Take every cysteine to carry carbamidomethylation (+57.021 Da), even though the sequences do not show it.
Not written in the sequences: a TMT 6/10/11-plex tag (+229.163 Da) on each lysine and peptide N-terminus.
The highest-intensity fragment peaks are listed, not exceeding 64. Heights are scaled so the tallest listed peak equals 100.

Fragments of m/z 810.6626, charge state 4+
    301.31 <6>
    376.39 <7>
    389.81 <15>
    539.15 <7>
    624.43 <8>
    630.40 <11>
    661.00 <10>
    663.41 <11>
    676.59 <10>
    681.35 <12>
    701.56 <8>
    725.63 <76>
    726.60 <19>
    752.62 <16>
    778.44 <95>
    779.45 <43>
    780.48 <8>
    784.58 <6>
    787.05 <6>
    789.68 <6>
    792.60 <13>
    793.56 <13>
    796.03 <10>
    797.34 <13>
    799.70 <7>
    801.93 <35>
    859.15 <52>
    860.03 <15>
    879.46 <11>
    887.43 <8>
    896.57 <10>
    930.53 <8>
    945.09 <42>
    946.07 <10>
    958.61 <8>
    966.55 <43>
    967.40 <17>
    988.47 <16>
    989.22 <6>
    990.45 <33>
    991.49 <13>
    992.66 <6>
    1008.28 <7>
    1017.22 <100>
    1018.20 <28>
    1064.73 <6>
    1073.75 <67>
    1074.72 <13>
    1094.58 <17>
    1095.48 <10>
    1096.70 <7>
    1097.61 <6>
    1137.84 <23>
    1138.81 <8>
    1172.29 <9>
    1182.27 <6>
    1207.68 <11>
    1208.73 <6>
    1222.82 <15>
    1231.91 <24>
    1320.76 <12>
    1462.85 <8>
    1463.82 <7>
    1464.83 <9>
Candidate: QSPPLPGREEEPGLGDSGIQSTPGSGHAPR - 0.99
Formula: C134[13C]4H220N41[15N]O48
Calculated monoisotopic mass: 3238.6170 Da
Error: +1.3 ppm
Explained intensity: 70%
Protein's organism: Homo sapiens
Assigned peaks: y6+ at 624.43; y7+ at 681.35; y8+ at 778.44; y8++ at 389.81; y9+ at 879.46; y10+ at 966.55; y11+ at 1094.58; y12+ at 1207.68; y14++ at 676.59; b5+ at 752.62; b10+ at 1320.76; b10++ at 661.00; b11++ at 725.63; b14++ at 859.15; b16++ at 945.09; b17++ at 988.47; b18++ at 1017.22; b19++ at 1073.75; b20++ at 1137.84; b22++ at 1231.91; b28+++ at 990.45; y7-H2O+ at 663.41; b18-H2O++ at 1008.28; b19-H2O++ at 1064.73; b21-H2O++ at 1172.29; b22-H2O++ at 1222.82; y8+ isotope at 779.45; y10+ isotope at 967.40; y11+ isotope at 1095.48; y12+ isotope at 1208.73

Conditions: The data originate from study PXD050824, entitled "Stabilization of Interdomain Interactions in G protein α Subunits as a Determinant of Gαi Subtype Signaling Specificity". Source organism: Homo sapiens. The peptides result from digestion with trypsin. Acquired on Orbitrap Fusion with CID. Expect fragment mass errors of up to 0.5 m/z.